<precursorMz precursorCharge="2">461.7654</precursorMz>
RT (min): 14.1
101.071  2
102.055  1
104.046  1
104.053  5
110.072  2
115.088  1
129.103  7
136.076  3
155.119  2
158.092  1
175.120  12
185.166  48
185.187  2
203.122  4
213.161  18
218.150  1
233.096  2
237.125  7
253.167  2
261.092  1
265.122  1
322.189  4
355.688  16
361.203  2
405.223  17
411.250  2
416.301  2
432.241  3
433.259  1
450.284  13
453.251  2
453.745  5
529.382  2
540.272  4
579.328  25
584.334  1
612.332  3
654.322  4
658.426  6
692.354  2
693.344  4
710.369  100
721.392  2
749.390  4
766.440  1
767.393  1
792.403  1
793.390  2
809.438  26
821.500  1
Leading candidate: IVMEKFR (99%)
Modified residues: none; Monoisotopic mass: 921.5106 Da; Precursor mass error: +6.1 ppm; Explained intensity: 79%; Cleavages seen: 6 of 6; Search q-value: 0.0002; Neutral mass: 921.516 Da; Residues whose order the peaks leave open: none
Assignments:
101.071  2 <unassigned>
102.055  1 <immonium E>
104.046  1 <unassigned>
104.053  5 <immonium M>
110.072  2 <unassigned>
115.088  1 <unassigned>
129.103  7 <unassigned>
136.076  3 <unassigned>
155.119  2 <unassigned>
158.092  1 <y1-NH3>
175.120  12 <y1>
185.166  48 <a2>
185.187  2 <unassigned>
203.122  4 <unassigned>
213.161  18 <b2>
218.150  1 <unassigned>
233.096  2 <ME-CO internal>
237.125  7 <unassigned>
253.167  2 <unassigned>
261.092  1 <ME internal>
265.122  1 <unassigned>
322.189  4 <y2>
355.688  16 <y5++>
361.203  2 <unassigned>
405.223  17 <y6++>
411.250  2 <unassigned>
416.301  2 <unassigned>
432.241  3 <unassigned>
433.259  1 <y3-NH3>
450.284  13 <y3>
453.251  2 <precursor-NH3++>
453.745  5 <unassigned>
529.382  2 <unassigned>
540.272  4 <unassigned>
579.328  25 <y4>
584.334  1 <unassigned>
612.332  3 <unassigned>
654.322  4 <unassigned>
658.426  6 <unassigned>
692.354  2 <y5-H2O>
693.344  4 <y5-NH3>
710.369  100 <y5>
721.392  2 <unassigned>
749.390  4 <unassigned>
766.440  1 <unassigned>
767.393  1 <unassigned>
792.403  1 <unassigned>
793.390  2 <unassigned>
809.438  26 <y6>
821.500  1 <unassigned>

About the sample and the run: The sample: material: cells; genotype: wild type; treatment: electron donor: ethanol; dose: 20 mM; medium: sulfate basal medium with cobalt and vitamin B12; time: mid-exponential phase. Cleavage enzyme: trypsin. Instrument: Orbitrap Exploris 480, HCD.